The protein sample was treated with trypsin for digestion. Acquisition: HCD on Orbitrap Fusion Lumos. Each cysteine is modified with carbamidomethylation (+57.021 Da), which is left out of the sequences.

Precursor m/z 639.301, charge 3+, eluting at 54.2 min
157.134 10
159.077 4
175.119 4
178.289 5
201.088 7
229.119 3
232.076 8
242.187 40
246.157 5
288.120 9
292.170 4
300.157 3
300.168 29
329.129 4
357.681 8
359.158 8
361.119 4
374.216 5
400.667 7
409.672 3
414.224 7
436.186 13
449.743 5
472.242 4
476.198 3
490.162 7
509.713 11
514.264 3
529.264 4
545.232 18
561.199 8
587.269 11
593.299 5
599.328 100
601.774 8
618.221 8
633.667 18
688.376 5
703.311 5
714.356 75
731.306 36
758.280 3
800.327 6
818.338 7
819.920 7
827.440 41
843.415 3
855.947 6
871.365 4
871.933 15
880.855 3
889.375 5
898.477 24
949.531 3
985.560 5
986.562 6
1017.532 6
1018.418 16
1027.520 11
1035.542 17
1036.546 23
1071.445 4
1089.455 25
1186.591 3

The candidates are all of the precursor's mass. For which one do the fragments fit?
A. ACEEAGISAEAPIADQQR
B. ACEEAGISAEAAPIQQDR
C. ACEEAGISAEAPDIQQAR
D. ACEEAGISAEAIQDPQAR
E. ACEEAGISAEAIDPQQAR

E; ACEEAGISAEAIDPQQAR.

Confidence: very high, 99%
Matched peaks:
mz,ion
175.119,y1
246.157,y2
374.216,y3
599.328,y5
300.168,y5 2+
714.356,y6
357.681,y6 2+
827.440,y7
414.224,y7 2+
898.477,y8
449.743,y8 2+
1027.520,y9
514.264,y9 2+
593.299,y11 2+
232.076,b2
361.119,b3
490.162,b4
561.199,b5
618.221,b6
731.306,b7
818.338,b8
889.375,b9
1018.418,b10
1089.455,b11
800.327,b8-H2O
871.365,b9-H2O
1071.445,b11-H2O
703.311,a7
159.077,internal SA
201.088,internal EA
229.119,internal ID
288.120,internal SAE
300.157,internal AID
359.158,internal SAEA